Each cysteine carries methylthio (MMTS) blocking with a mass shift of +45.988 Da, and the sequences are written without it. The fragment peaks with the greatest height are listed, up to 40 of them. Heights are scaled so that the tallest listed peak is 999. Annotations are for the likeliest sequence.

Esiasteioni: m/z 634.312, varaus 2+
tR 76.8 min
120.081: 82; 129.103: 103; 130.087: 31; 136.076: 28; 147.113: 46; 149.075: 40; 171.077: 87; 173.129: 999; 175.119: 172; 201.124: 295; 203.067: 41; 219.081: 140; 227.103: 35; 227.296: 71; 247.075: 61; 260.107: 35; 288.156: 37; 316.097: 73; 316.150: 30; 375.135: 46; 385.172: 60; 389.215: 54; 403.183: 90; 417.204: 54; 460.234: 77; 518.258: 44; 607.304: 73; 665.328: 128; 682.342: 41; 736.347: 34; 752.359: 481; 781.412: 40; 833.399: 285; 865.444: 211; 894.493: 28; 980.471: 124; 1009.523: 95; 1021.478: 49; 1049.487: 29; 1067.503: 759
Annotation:
m/z 173.129: a_2+
m/z 1067.503: y_9+
m/z 752.359: y_6+
m/z 201.124: b_2+
m/z 865.444: y_7+
m/z 175.119: y_1+
m/z 665.328: y_5+
m/z 980.471: y_8+
m/z 403.183: b_4+
m/z 120.081: imm F
m/z 385.172: b_4-H2O+
m/z 389.215: y_3+
m/z 518.258: y_4+
m/z 203.067: int(SD)
m/z 288.156: b_3+
m/z 316.150: int(ISD)
m/z 1049.487: y_9-H2O+
Top candidate: SISDISFEVDR
How sure: secure
Also possible: nothing close
Chemical formula: C54H86N14O21
Backbone bonds with an ion: 8 of 10
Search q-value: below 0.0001
Residues the ladder does not order: S1-I2, V9-D10

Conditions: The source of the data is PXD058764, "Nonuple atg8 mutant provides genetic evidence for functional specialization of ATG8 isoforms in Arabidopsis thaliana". Organism(s): Arabidopsis thaliana. The sample: strain: Col-0; material: seedlings, 7-day-old; extract: streptavidin pull-down of biotinylated proteins, on-bead trypsin digest. The peptides result from digestion with trypsin. Measured on Orbitrap Exploris 480 (HCD).